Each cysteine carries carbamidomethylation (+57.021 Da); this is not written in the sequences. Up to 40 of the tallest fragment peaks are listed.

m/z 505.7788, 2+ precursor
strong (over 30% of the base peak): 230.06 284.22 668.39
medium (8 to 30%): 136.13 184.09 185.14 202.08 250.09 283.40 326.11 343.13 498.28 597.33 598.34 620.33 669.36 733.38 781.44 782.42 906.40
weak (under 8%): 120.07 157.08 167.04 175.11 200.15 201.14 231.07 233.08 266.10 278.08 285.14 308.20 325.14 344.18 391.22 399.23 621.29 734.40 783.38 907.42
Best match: NDLAVVDVR[Label:13C(6)15N(4)] - 99%
PTMs: a heavy SILAC label on R9
Chemical formula: C36[13C]6H73N9[15N]4O15
Matched intensity: 70%
Protein match: Nucleolin (NCL, P19338)
Protein's organism: Homo sapiens
Measured neutral mass: 1009.543 Da
Order not shown by the fragments: N1-D2
Peak annotations: 167.04: y1-H2O; 185.14: y1; 202.08: a2; 230.06: b2; 250.09: y4++; 266.10: y2-H2O; 284.22: y2; 325.14: b3-H2O; 326.11: b3-NH3; 343.13: b3; 391.22: y7++; 399.23: y3; 498.28: y4; 597.33: y5; 598.34: y5 isotope; 668.39: y6; 669.36: y6 isotope; 781.44: y7; 782.42: y7 isotope

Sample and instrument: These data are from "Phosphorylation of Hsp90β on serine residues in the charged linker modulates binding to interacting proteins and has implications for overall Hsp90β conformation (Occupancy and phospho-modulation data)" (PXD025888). The sample was obtained from Homo sapiens. The mass spectrometer used for acquisition was Orbitrap Fusion. Fragments were measured at unit resolution, so match them within 0.5 m/z.